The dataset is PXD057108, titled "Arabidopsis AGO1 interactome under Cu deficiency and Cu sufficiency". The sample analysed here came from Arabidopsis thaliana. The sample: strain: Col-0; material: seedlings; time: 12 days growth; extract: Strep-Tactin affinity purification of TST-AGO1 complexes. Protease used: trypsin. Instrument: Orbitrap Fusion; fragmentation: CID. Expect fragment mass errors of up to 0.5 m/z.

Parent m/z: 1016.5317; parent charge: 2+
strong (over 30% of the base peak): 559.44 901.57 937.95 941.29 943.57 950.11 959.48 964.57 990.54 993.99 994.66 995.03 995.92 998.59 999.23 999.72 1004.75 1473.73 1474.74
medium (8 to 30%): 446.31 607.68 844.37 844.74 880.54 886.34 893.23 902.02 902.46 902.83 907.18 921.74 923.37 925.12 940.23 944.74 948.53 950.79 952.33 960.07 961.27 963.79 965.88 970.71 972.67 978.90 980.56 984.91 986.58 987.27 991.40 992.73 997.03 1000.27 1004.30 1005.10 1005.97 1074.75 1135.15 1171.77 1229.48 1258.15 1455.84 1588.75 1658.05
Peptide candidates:
1. DLGGTSTTQEVVDAVIAKLD, 99%
Molecular formula: C86H146N22O34
Precursor mass error: +5.7 ppm
Cleavages seen: 10 of 19
Organism: Arabidopsis thaliana
Order not shown by the fragments: G3-T5, S6-Q9, D13-V15, K18-D20
Assigned peaks:
m/z 959.48: y(19)^2
m/z 943.57: y(9)
m/z 559.44: y(5)
m/z 1473.73: b(15)
m/z 950.11: b(19)^2 or y(19)-H2O^2
m/z 990.54: b(10)
m/z 1474.74: b(15) isotope
m/z 844.74: y(8)
m/z 446.31: y(4)
m/z 1658.05: b(17)
m/z 944.74: y(9) isotope
m/z 1588.75: y(15)
m/z 902.83: y(18)^2
m/z 1171.77: y(11)
m/z 991.40: b(10) isotope
m/z 1455.84: b(15)-H2O